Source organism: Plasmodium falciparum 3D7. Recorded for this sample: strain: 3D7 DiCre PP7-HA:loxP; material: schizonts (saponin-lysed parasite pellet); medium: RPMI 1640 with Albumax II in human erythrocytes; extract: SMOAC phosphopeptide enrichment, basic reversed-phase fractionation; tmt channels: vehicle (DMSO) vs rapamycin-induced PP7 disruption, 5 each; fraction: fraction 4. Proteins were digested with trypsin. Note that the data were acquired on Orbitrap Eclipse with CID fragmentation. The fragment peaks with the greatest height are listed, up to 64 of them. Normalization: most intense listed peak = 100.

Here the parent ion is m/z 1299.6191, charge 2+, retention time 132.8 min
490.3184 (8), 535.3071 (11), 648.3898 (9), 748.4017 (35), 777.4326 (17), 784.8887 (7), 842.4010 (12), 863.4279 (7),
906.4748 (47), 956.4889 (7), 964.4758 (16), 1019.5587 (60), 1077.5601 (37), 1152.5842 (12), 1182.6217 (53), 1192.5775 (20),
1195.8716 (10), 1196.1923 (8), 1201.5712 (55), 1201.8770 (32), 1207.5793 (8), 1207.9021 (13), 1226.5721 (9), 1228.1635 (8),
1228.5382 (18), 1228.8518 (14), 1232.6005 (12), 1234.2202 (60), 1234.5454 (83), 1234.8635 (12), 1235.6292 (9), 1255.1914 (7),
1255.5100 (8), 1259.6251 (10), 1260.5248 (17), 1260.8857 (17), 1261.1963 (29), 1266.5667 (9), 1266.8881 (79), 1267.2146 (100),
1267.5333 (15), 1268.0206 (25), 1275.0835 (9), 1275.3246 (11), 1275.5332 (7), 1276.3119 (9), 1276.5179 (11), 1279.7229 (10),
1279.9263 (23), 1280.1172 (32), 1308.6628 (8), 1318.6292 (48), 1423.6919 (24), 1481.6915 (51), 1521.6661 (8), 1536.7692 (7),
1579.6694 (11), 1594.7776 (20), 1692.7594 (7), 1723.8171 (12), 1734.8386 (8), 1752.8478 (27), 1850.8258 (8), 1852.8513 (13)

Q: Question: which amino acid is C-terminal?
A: K (lysine).

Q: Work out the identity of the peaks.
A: b7 (1019.56), b8 (1182.62), y11-H3PO4 (1481.69), y10-H3PO4 (1318.63), b6 (906.47), y7 (1077.56), y4 (748.40), b14-H3PO4 (1752.85), b11-H3PO4 (1423.69), y8 (1192.58), y12-H3PO4 (1594.78), b5 (777.43), y6 (964.48), y14-H3PO4 (1852.85), y13-H3PO4 (1723.82), b3 (535.31), y11 (1579.67), b4 (648.39), b11 (1521.67), b14 (1850.83), b10-H3PO4 (1308.66), y2 (490.32), y12 (1692.76), b12-H3PO4 (1536.77), y5 (863.43)

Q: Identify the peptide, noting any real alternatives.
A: (+229.16)-AFSIEEIYGS(+79.97)DITDEENK(+229.16)
Est. probability: 0.99
Not ruled out: n/a

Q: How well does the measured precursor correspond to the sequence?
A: Using the theoretical m/z of 1299.6169, one obtains an error of +1.7 ppm.

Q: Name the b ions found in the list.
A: b3, b4, b5, b6, b7, b8, b11 and b14.

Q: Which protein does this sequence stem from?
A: Uncharacterized protein (PF3D7_1129800, Q8II65), residues 12 to 29.

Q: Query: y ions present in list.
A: y2, y4, y5, y6, y7, y8, y11 and y12.